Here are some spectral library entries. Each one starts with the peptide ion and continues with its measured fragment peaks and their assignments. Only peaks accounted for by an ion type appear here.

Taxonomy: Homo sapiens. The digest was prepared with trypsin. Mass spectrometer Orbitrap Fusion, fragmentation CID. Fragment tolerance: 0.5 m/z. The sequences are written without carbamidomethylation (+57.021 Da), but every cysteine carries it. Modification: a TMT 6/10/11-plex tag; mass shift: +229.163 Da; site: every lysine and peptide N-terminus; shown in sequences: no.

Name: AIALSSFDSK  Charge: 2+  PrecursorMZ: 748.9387
-----
1196.63=19 = y9
1121.54=9 = b9
1083.55=40 = y8
1035.53=10 = b8 isotope
1034.59=78 = b8
1012.51=21 = y7
901.47=9 = b7-H2O
900.49=7 = y6 isotope
899.45=52 = y6
812.41=21 = y5
772.52=8 = b6
754.40=6 = b6-H2O
740.07=28 = precursor-H2O(2+)
725.49=15 = y4
685.42=22 = b5
598.39=24 = b4
578.20=10 = y3
570.43=6 = a4
485.28=34 = b3
463.24=100 = y2
414.25=29 = b2
386.23=7 = a2
376.22=17 = y1
301.20=15 = b1
-----
Conf.: 99%